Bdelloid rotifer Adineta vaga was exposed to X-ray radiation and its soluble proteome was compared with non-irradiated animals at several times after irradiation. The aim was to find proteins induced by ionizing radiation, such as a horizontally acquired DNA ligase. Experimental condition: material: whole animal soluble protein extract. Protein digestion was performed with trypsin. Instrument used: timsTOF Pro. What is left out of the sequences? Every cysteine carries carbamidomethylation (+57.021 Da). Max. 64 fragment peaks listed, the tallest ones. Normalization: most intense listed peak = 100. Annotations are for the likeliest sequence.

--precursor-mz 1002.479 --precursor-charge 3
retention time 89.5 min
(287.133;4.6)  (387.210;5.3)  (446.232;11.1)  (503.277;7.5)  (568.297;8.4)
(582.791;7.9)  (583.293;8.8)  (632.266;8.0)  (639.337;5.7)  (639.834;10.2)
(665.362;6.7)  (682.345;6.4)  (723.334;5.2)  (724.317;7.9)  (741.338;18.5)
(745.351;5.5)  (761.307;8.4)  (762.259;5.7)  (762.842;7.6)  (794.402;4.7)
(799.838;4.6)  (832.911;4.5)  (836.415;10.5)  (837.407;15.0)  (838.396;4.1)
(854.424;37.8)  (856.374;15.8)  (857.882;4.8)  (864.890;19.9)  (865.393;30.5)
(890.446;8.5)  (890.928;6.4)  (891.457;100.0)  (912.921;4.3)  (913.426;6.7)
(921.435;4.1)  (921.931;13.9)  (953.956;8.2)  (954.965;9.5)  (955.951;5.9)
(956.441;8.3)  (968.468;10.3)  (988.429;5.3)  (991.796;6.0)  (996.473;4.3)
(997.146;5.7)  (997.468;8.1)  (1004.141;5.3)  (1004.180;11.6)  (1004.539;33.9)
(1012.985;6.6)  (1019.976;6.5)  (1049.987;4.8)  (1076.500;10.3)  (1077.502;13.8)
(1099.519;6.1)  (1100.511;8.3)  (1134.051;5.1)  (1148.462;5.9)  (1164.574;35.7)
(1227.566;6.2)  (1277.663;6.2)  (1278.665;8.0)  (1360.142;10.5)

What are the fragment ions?
665.36 y5 | 794.40 y6 | 891.46 y7 | 446.23 y7^2 | 1004.54 y8 | 1164.57 y9 | 582.79 y9^2 | 1277.66 y10 | 639.34 y10^2 | 832.91 y13^2 | 953.96 y15^2 | 1076.50 y17^2 | 1360.14 y22^2 | 287.13 b3 | 741.34 b7 | 854.42 b8 | 968.47 b9 | 1099.52 b10 | 1227.57 b11 | 723.33 b7-H2O | 724.32 b7-NH3 | 836.42 b8-H2O | 837.41 b8-NH3 | 996.47 parent-H2O^3 | 568.30 internal-PEDLI | 632.27 internal-PENYQ | 682.35 internal-PEDLIN | 745.35 internal-PENYQL | 583.29 y9^2+i | 1278.67 y10+i

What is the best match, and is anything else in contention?
NATPEDLINMQNCNLLCLPENYQLK
Confidence: almost certain, 99%

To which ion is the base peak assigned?
Identity of m/z 891.457: y7 - the last 7 residues (PENYQLK), charge 1+.

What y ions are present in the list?
y5, y6, y7, y8, y9, y10, y13, y15, y17 and y22.

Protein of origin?
N-terminal amino-acid N(alpha)-acetyltransferase NatA (EDS130_LOCUS10353, A0A814ACX8, Adineta ricciae), residues 5 to 29 (other genes whose proteins hold it: 1).